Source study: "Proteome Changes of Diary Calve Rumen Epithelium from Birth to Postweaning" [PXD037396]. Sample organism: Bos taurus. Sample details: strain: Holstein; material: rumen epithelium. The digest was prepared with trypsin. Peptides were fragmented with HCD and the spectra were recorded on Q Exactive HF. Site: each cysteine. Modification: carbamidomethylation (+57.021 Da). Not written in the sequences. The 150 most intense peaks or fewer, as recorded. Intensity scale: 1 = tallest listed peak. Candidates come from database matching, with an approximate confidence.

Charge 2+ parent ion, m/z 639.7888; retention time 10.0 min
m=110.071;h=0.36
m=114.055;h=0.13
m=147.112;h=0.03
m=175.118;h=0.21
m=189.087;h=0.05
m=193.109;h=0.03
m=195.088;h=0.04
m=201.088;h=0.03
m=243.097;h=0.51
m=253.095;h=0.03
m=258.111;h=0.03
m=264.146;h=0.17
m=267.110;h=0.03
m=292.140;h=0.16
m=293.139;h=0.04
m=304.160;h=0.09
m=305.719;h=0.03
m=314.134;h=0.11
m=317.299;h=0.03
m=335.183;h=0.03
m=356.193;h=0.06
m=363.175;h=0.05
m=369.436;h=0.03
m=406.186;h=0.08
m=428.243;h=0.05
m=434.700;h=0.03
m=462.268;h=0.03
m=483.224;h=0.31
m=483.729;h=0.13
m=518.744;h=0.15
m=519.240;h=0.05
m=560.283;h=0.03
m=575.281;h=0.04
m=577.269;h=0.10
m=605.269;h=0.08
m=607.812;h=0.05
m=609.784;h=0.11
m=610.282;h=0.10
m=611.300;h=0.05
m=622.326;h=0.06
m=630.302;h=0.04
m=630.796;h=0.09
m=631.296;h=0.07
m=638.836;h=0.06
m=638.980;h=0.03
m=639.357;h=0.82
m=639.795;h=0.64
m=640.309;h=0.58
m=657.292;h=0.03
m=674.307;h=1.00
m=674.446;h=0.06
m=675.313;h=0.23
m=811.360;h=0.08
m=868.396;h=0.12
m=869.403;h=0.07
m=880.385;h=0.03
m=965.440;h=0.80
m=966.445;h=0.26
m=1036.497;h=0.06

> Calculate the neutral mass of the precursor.
(m/z − 1.00728) × 2 = 1277.563 Da.

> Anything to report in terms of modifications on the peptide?
Yes, list acetylation on the N-terminus.

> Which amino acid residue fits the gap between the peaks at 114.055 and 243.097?
Between the peaks lies a gap of 129.042, matching glutamate (E), for which the residue mass is 129.043.

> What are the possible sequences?
[Acetyl]-AEAPGHPGSEER - 99%

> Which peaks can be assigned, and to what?
674.307  y6
965.440  y9
243.097  b2
110.071  immonium H
483.224  y9(2+)
966.445  y9 M+1
675.313  y6 M+1
175.118  y1
292.140  internal PGH
518.744  y10(2+)
114.055  b1
483.729  y9(2+) M+1
868.396  y8
314.134  b3
577.269  a6
304.160  y2
811.360  y7
605.269  b6
406.186  y7(2+)
869.403  y8 M+1
363.175  internal APGH
195.088  internal GH
657.292  y6-17
434.700  y8(2+)
201.088  internal EA

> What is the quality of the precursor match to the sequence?
Using the theoretical m/z of 639.7891, one obtains an error of -0.5 ppm.

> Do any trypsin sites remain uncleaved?
None.